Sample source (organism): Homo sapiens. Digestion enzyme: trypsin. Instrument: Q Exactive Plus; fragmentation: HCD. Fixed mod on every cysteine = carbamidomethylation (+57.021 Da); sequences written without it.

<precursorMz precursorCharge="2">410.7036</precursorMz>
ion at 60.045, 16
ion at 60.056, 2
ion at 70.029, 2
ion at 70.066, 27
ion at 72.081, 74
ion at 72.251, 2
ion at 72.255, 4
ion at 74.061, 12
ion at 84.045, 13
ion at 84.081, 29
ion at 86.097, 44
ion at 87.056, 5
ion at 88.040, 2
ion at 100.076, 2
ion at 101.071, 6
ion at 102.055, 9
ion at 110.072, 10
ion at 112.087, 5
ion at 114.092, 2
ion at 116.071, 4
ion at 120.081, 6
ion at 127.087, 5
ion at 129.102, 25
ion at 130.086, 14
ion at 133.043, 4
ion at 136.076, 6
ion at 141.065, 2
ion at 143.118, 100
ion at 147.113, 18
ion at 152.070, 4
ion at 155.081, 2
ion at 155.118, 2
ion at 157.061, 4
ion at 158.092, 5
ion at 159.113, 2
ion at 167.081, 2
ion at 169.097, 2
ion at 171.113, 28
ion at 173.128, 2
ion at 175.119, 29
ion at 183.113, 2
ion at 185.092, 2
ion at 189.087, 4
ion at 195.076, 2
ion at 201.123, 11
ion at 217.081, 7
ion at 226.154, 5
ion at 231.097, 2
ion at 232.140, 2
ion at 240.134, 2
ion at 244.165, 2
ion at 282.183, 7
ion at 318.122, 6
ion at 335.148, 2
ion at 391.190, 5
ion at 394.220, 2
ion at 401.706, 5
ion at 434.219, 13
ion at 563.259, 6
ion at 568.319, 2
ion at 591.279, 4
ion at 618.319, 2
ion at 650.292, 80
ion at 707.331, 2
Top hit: AVSEVCR 0.99
Modified residues: only the fixed ones
Molecular formula: C32H57N11O12S
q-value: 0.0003
Protein's organism: Homo sapiens
Observed mass: 819.393 Da
Order not fixed by the main ion series: A1-V2
Fragment matches: 60.045 = imm. S; 72.081 = imm. V; 84.045 = imm. E-H2O; 102.055 = imm. E; 112.087 = imm. R-NH3; 133.043 = imm. C(cam); 143.118 = a2; 158.092 = y1-NH3; 171.113 = b2; 175.119 = y1; 189.087 = int SE-CO; 217.081 = int SE; 240.134 = b3-H2O; 318.122 = y2-NH3; 335.148 = y2; 434.219 = y3; 563.259 = y4; 650.292 = y5